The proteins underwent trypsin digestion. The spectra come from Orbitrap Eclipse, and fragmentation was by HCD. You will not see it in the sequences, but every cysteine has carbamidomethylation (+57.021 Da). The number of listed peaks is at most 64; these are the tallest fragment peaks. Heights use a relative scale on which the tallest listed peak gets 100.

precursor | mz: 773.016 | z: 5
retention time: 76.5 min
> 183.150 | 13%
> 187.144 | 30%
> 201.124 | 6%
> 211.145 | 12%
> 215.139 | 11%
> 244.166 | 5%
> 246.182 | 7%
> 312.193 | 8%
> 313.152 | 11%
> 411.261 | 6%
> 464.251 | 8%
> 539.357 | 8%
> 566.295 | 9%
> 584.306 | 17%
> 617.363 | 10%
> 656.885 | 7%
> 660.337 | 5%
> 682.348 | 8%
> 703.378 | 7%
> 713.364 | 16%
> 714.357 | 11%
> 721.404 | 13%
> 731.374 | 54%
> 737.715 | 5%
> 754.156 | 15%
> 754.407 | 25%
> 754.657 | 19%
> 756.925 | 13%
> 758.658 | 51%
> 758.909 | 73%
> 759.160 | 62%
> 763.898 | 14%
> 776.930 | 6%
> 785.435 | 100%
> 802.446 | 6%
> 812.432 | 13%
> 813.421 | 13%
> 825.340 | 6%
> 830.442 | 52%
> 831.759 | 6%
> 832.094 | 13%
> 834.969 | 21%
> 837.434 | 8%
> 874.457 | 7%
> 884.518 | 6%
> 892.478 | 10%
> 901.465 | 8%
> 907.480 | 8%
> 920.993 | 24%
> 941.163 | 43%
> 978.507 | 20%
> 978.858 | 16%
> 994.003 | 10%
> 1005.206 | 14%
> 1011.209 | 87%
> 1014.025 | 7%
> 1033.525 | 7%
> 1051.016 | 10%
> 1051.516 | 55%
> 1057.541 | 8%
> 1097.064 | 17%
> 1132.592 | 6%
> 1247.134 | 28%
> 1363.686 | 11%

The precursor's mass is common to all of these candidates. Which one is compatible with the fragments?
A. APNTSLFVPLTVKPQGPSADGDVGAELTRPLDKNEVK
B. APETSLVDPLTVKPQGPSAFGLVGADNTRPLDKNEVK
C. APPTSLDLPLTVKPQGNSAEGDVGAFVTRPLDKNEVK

A, i.e. APNTSLFVPLTVKPQGPSADGDVGAELTRPLDKNEVK. Count of matched b and y ions: 24 for A, 3 for B and 4 for C.

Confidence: 99%
Peak assignments: 183.150 = internal PL-CO | 187.144 = internal LT-CO | 201.124 = internal SL | 211.145 = internal PL | 215.139 = internal LT | 246.182 = y2 | 312.193 = internal PLT | 313.152 = internal PNT | 411.261 = internal VPLT | 539.357 = internal PLTVK | 566.295 = b6-H2O | 584.306 = b6 | 617.363 = y5 | 656.885 = y11++ | 660.337 = internal PNTSLF | 703.378 = a7 | 713.364 = b7-H2O | 721.404 = y12++ | 731.374 = b7 | 737.715 = y21+++ | 756.925 = y13++ | 785.435 = y14++ | 802.446 = a8 | 812.432 = b8-H2O | 813.421 = b8-NH3 | 830.442 = b8 | 831.759 = y24+++ | 832.094 = y24+++ isotope | 834.969 = y15++ | 874.457 = y25+++ | 892.478 = y16++ | 907.480 = y26+++ | 920.993 = y17++ | 941.163 = y27+++ | 978.507 = y18++ | 978.858 = y28+++ | 1011.209 = y29+++ | 1014.025 = y19++ | 1057.541 = y20++ | 1097.064 = b22++ | 1247.134 = y24++